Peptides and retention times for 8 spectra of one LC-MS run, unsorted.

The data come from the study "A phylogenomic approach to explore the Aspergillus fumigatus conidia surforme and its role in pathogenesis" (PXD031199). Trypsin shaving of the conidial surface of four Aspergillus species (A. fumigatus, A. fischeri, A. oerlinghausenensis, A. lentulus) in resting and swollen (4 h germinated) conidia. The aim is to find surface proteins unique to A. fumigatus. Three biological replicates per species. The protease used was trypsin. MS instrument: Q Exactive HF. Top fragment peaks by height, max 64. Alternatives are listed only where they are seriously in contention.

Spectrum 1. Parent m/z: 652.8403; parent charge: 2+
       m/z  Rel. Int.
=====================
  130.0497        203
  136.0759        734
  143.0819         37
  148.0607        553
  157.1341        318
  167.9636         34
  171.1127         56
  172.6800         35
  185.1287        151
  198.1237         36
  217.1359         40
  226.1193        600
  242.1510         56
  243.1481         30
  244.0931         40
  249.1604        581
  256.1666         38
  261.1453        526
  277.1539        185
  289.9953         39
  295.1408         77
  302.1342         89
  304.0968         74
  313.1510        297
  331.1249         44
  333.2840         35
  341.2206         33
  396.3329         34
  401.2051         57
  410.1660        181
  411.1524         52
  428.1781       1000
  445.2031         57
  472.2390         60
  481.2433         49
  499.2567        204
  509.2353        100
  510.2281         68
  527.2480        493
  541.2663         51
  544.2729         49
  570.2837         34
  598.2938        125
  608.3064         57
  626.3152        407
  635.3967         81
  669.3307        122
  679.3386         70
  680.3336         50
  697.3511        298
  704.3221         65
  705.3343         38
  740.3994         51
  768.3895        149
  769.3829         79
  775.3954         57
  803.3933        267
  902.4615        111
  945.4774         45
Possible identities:
* YLPQSDVVAAIE | secure
Assignments:
ion	m/z
y1-18	130.05
Imm-Y	136.08
y1	148.06
internal-VAA	242.15
a2	249.16
internal-AAI	256.17
y2	261.15
b2	277.15
internal-PQS-18	295.14
internal-SDV	302.13
internal-PQS	313.15
internal-QSD	331.12
internal-VVAA	341.22
internal-SDVV	401.21
internal-PQSD	428.18
internal-PQSDV	527.25
internal-PQSDVV	626.32
b6	704.32
a7	775.40
b7	803.39
b8	902.46
Recorded at 53.5 min

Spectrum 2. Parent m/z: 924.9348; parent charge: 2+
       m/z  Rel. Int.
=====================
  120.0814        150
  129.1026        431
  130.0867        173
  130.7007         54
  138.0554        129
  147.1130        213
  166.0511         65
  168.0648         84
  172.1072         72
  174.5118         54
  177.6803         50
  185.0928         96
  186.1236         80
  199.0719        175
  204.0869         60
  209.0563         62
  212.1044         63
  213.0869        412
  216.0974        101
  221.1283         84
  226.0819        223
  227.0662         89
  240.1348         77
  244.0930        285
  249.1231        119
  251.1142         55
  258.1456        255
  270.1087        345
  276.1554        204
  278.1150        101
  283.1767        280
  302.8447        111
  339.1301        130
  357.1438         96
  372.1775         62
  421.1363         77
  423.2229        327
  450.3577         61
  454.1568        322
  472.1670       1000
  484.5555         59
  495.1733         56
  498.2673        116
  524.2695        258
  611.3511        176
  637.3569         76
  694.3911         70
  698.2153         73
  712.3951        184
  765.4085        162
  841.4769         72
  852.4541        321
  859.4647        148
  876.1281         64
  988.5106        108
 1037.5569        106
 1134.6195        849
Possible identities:
* ENPDGSDPGKSGALTFEK | secure
Assignments:
ion	m/z
Imm-F	120.08
y1-18	129.10
y1-17	130.09
y1	147.11
a2	216.10
b2-18	226.08
b2-17	227.07
b2	244.09
y2-18	258.15
internal-PDG	270.11
y2	276.16
internal-PGK	283.18
y3	423.22
internal-PDGSD	472.17
internal-PGKSGA	498.27
y4	524.27
y5	637.36
b7-17	698.22
y7	765.41
y8	852.45
y10	1037.56
y11	1134.62
Recorded at 36.1 min

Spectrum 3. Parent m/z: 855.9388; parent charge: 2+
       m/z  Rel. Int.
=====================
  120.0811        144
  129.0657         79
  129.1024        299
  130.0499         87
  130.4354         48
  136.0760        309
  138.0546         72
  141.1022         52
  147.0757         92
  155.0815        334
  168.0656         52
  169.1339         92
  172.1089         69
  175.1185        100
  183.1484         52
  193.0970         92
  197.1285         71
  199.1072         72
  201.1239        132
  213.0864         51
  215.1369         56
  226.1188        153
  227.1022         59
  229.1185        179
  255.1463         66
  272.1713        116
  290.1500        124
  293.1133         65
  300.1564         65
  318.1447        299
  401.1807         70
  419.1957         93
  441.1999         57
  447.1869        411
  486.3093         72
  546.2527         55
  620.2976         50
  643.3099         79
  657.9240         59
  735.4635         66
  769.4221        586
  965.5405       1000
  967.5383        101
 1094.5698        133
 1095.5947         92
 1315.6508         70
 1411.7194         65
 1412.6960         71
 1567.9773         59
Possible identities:
* VEAPGYEPVPGETIPR | secure
Assignments:
ion	m/z
Imm-Y	136.08
internal-PG	155.08
internal-PV-28	169.13
y1	175.12
internal-PV	197.13
internal-EP-28	199.11
a2	201.12
internal-TI	215.14
internal-APG	226.12
internal-EP	227.10
b2	229.12
y2-17	255.15
y2	272.17
internal-YE	293.11
b3	300.16
internal-PGY	318.14
internal-PGYE	447.19
y4	486.31
internal-PGYEPV	643.31
y7	769.42
y9	965.54
y10	1094.57
y13	1411.72
Recorded at 46.0 min

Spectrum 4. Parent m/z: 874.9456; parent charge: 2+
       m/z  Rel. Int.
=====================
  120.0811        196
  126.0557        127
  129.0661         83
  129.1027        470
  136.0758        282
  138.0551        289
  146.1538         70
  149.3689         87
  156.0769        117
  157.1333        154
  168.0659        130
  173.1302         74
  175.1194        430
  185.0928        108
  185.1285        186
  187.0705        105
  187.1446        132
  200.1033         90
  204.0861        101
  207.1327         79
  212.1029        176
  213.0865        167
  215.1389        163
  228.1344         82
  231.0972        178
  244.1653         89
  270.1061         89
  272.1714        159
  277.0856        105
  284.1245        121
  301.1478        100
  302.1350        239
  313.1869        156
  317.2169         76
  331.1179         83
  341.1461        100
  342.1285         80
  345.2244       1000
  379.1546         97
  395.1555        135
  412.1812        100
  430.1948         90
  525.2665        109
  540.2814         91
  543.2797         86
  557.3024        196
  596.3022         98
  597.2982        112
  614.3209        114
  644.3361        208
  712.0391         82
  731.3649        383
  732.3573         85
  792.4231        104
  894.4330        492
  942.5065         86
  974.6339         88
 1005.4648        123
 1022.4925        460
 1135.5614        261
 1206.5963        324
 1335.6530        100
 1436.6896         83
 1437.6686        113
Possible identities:
* LAQTEAIQYSSPDGIR | secure
Assignments:
ion	m/z
Imm-Y	136.08
a2	157.13
y1	175.12
internal-SP	185.09
b2	185.13
internal-AQ	200.10
internal-PD	213.09
internal-TE	231.10
internal-PDG	270.11
internal-TEA-18	284.12
internal-AQT	301.15
internal-TEA	302.14
b3	313.19
y3	345.22
internal-AQTE	430.19
b5-18	525.27
y5-17	540.28
b5	543.28
y5	557.30
b6-18	596.30
b6-17	597.30
b6	614.32
y6	644.34
y7	731.36
y8	894.43
y9-17	1005.46
y9	1022.49
y10	1135.56
y11	1206.60
y12	1335.65
y13	1436.69
Recorded at 43.3 min

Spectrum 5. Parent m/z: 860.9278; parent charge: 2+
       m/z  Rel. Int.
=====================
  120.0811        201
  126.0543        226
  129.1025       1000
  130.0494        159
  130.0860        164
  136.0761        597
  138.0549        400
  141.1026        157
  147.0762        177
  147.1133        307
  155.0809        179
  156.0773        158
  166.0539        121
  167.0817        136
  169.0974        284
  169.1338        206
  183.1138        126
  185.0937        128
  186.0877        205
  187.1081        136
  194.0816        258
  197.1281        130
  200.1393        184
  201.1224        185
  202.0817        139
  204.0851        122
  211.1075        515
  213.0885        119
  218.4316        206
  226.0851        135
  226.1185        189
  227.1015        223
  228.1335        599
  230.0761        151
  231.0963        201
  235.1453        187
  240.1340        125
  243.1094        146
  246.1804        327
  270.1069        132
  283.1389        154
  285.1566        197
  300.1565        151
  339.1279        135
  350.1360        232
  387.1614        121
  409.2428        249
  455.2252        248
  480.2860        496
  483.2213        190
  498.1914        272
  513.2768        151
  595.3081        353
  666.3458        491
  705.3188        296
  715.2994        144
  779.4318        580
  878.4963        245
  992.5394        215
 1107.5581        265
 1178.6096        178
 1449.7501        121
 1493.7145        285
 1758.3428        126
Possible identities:
* VQGGSNADNVLADAYVK | secure
Assignments:
ion	m/z
y1-18	129.10
y1-17	130.09
Imm-Y	136.08
y1	147.11
internal-QG	186.09
a2	200.14
internal-SN	202.08
b2-17	211.11
b2	228.13
internal-DN	230.08
internal-QGG	243.11
y2	246.18
b3	285.16
internal-LAD	300.16
internal-DAY	350.14
y3	409.24
y4	480.29
y5	595.31
y6	666.35
y7	779.43
y8	878.50
y9	992.54
y10	1107.56
y11	1178.61
y15	1493.71
Recorded at 45.5 min

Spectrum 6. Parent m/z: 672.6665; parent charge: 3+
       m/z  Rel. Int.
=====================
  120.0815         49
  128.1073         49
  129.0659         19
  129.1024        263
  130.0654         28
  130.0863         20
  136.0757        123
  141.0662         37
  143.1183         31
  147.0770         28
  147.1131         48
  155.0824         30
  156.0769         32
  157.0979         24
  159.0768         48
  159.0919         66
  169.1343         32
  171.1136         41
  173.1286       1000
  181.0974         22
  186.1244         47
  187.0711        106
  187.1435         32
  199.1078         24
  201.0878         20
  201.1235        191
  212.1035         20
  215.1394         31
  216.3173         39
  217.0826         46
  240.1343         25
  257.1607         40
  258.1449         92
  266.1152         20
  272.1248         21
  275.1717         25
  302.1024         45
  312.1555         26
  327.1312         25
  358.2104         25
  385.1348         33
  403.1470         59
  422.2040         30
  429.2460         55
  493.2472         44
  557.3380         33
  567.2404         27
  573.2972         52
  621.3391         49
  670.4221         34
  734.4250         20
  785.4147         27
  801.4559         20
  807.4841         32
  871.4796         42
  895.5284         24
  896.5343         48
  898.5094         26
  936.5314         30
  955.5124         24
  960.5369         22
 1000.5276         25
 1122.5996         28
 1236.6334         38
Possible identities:
* SLGEDTLNWEHLKAM(+15.99)QK | secure
Assignments:
ion	m/z
y1-18	129.10
y1-17	130.09
internal-LG-28	143.12
y1	147.11
internal-GE-28	159.08
Imm-W	159.09
internal-LG	171.11
a2	173.13
internal-GE	187.07
internal-TL-28	187.14
b2	201.12
internal-TL	215.14
internal-DT	217.08
b3-18	240.13
y2-18	257.16
b3	258.14
y2	275.17
y3-64	358.21
internal-GEDT	403.15
y3	422.20
y4-64	429.25
y4	493.25
y5-64	557.34
y5	621.34
y6-64	670.42
y6	734.43
y7-64	807.48
y7	871.48
y8-64	936.53
y8	1000.53
y9-64	1122.60
Recorded at 46.9 min

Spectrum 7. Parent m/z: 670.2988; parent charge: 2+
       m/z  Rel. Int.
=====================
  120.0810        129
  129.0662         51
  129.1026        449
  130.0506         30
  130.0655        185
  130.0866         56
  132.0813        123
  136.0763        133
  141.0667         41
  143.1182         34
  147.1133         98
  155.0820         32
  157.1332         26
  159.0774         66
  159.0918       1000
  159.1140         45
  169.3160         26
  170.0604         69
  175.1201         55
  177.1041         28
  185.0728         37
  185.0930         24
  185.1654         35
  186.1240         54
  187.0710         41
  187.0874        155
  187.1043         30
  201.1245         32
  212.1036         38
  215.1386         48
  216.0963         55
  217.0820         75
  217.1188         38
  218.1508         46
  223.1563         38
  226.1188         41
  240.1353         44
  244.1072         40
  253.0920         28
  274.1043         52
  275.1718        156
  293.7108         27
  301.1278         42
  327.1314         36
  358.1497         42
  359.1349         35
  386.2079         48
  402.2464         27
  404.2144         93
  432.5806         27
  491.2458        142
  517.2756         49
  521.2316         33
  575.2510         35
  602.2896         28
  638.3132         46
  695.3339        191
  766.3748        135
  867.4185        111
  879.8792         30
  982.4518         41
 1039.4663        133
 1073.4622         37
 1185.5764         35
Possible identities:
* GGWGDTAGFSEGAK | secure
Assignments:
ion	m/z
Imm-F	120.08
internal-AG	129.07
y1-18	129.10
y1-17	130.09
y1	147.11
internal-EG-28	159.08
Imm-W	159.09
internal-EG	187.07
y2-17	201.12
internal-DT	217.08
y2	218.15
internal-GW	244.11
internal-GDT	274.10
y3	275.17
b3	301.13
b4	358.15
internal-WGD	359.13
y4-18	386.21
y4	404.21
y5	491.25
y6	638.31
y7	695.33
y8	766.37
y9	867.42
y10	982.45
y11	1039.47
Recorded at 41.7 min

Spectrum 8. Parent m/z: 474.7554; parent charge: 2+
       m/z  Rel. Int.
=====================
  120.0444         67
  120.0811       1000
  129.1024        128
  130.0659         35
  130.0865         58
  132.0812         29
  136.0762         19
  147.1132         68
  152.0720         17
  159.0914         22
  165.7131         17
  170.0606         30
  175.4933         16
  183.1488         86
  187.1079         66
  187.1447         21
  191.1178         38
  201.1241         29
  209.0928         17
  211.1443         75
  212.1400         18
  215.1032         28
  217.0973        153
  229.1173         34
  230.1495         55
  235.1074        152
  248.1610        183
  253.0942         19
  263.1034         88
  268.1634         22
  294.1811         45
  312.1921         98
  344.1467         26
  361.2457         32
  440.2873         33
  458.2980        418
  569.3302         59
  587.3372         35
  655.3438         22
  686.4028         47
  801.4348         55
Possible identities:
* FDVEPLTK | secure
Assignments:
ion	m/z
Imm-F	120.08
y1-18	129.10
y1-17	130.09
y1	147.11
internal-PL-28	183.15
internal-DV-28	187.11
internal-VE-28	201.12
internal-PL	211.14
internal-DV	215.10
internal-VE	229.12
y2-18	230.15
a2	235.11
y2	248.16
b2	263.10
internal-PLT-18	294.18
internal-PLT	312.19
internal-DVE	344.15
y3	361.25
y4-18	440.29
y4	458.30
y5-18	569.33
y5	587.34
y6	686.40
y7	801.43
Recorded at 43.7 min